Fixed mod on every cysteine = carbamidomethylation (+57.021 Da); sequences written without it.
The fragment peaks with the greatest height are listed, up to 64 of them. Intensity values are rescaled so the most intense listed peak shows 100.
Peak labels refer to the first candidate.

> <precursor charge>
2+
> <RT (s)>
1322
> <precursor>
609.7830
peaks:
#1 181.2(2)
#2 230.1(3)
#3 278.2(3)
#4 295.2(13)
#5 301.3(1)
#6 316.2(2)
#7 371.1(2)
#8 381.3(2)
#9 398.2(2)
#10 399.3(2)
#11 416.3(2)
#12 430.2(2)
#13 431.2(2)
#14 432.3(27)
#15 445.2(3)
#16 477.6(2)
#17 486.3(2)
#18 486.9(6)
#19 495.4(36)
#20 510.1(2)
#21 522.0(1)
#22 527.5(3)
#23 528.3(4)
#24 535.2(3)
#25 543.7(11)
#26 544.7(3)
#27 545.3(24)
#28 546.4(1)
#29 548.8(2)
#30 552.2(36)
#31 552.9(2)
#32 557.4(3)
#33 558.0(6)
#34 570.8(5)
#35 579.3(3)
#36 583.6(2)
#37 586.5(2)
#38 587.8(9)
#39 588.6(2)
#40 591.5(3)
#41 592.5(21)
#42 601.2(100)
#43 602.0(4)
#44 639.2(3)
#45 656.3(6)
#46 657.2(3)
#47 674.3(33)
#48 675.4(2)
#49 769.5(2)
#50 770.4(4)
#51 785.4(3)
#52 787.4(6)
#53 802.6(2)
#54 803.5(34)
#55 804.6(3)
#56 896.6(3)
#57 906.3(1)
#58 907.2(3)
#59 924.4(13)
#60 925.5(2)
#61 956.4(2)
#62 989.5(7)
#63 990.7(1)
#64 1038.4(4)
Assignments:
mz,ion
181.2,y1+
230.1,b2+
278.2,y2-NH3+
295.2,y2+
398.2,b3-H2O+
432.3,y3+
495.4,y7++
528.3,y4-NH3+
543.7,y8-H2O++ or y8-NH3++
545.3,y4+
546.4,y4+ isotope
552.2,y8++
601.2,precursor-H2O++
674.3,b5+ or y5+
785.4,y6-H2O+
787.4,b6+
803.5,y6+
804.6,y6+ isotope
906.3,b7-H2O+
924.4,b7+
925.5,b7+ isotope
989.5,y7+
1038.4,b8+
Peptide candidates:
- DNWEELHNR[+6.0201] (almost certain, 99%)
Modified residues: a heavy SILAC label on R9
Molecular formula: C45[13C]6H73N17O18
Backbone bonds with an ion: 7 of 8
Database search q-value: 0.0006

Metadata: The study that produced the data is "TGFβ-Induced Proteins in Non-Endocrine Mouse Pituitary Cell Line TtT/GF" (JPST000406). The analysed material came from Mus musculus. Digestion of the proteins employed trypsin. The spectra were recorded on LTQ Orbitrap. Fragment masses are of low resolution, good to about 0.5 m/z.